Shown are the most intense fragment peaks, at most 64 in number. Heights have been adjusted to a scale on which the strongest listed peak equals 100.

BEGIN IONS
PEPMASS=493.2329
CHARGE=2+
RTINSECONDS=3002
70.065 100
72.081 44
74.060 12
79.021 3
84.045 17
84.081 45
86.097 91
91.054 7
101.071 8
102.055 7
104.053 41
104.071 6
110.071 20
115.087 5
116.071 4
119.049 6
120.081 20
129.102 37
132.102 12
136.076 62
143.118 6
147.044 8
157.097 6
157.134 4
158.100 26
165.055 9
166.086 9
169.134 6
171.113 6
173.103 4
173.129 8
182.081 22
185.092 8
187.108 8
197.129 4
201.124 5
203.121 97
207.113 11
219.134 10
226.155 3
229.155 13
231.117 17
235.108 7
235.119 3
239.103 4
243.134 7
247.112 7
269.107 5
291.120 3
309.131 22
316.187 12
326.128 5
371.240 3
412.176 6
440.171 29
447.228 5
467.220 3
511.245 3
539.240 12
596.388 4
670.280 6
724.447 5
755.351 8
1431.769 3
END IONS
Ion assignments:
132.102	y_1 +L
219.134	y_2 +S
316.187	y_3 +P
447.228	y_4 +M
755.351	y_7 +NGH
231.117	b_2 +MV
539.240	b_5 +NGH
670.280	b_6 +M
201.124	y_2-H2O
203.121	a_2
511.245	a_5
157.097	internal PS-CO
185.092	internal PS
269.107	internal HM
309.131	internal NGH
326.128	internal GHM
440.171	internal NGHM
70.065	imm. P
72.081	imm. V
86.097	imm. L/I
104.053	imm. M
110.071	imm. H
Shortlist:
- MVNGHMPSL (prob. 99%)
Error: -0.9 ppm; Share of listed intensity explained: 56%; Order not shown by the fragments: M1-V2, N3-H5

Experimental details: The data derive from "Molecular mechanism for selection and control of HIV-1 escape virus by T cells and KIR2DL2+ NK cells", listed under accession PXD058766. Species listed for the study: Homo sapiens and Human immunodeficiency virus 1. Conditions of this sample: strain: CD4.221-C*12:02; material: B lymphoblastoid cells; treatment: HIV-1 NL4-3 PolV472A infection; genotype: virus Pol V472A mutant; time: 3 days post infection; extract: HLA class I peptides (W6/32 immunoprecipitation); fraction: even fraction pool. No enzymatic digestion preceded the measurement of these peptides. Measurements were performed with Q Exactive HF as the instrument.